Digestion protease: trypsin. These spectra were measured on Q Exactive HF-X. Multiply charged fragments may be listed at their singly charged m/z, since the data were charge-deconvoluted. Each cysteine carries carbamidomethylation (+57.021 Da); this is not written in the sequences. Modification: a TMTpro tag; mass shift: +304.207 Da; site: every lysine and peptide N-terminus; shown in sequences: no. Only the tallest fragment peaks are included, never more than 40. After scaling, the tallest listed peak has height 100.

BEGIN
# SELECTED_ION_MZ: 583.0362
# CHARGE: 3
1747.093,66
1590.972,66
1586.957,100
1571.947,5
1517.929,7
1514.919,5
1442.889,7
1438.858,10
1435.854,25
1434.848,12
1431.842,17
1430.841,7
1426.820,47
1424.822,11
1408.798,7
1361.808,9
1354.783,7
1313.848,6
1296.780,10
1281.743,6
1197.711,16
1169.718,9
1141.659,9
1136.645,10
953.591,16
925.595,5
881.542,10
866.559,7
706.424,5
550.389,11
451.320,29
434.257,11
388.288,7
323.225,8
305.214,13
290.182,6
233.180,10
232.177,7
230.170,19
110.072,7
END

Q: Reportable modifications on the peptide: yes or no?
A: No, none to report.

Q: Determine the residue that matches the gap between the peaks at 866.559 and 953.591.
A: The interval measures 87.032 and matches serine (S), residue mass 87.032.

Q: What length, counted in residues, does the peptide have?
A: 7 residues.

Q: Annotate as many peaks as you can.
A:
| m/z | ion |
|---|---|
| 451.320 | y1 +K |
| 550.389 | y2 +V |
| 881.542 | y5 +SPF |
| 1313.848 | y6 +K |
| 434.257 | b1 +E |
| 866.559 | b2 +K |
| 953.591 | b3 +S |
| 1197.711 | b5 +PF |
| 1296.780 | b6 +V |
| 925.595 | a3 |
| 1169.718 | a5 |
| 1747.093 | precursor |
| 305.214 | cleaved tag |

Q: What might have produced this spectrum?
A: EKSPFVK - 0.95

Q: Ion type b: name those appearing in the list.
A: b1, b2, b3, b5 and b6.

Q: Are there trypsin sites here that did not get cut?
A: It contains 1, located after K2.

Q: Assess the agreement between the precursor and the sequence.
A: The calculated value is m/z 583.0360, and the resulting error is +0.4 ppm.

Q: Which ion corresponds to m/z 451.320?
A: Peak at m/z 451.320, assigned y1: the last residue (K), charge 1+.